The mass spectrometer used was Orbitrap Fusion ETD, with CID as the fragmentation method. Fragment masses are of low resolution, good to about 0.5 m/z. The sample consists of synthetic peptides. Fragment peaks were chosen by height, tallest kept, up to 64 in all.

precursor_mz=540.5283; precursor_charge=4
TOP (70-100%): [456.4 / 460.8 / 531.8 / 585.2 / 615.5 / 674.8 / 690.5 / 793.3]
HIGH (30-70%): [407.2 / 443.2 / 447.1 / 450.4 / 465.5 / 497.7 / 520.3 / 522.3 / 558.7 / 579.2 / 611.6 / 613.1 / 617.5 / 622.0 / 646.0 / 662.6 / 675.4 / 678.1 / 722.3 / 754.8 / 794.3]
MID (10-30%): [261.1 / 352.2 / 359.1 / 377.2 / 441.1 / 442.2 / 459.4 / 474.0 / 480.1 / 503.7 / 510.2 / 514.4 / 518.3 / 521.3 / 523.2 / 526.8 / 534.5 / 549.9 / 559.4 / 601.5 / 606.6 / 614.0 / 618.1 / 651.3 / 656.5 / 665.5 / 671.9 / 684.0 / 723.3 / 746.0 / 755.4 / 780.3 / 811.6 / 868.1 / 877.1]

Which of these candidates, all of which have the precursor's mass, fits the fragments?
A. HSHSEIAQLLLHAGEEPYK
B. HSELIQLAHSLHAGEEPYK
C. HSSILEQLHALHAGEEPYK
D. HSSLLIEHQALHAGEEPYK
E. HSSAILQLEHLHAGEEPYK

Choice D, HSSLLIEHQALHAGEEPYK.

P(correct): 99%
Annotation: 407.2 (y3), 456.4 (b12+++), 459.4 (b8++), 460.8 (y12+++), 480.1 (b13+++), 518.3 (y4-H2O), 522.3 (y9++), 558.7 (b10++), 585.2 (b16+++), 615.5 (b11++), 617.5 (b17+++), 622.0 (y11++), 646.0 (y17+++), 651.3 (b6), 674.8 (y18+++ or b12-H2O++), 684.0 (b12++), 690.5 (y12++), 722.3 (y6), 723.3 (y6 M+1), 754.8 (y13++), 780.3 (b7), 793.3 (y7), 794.3 (y7 M+1), 811.6 (y14++), 868.1 (y15++ or b16-H2O++), 877.1 (b16++)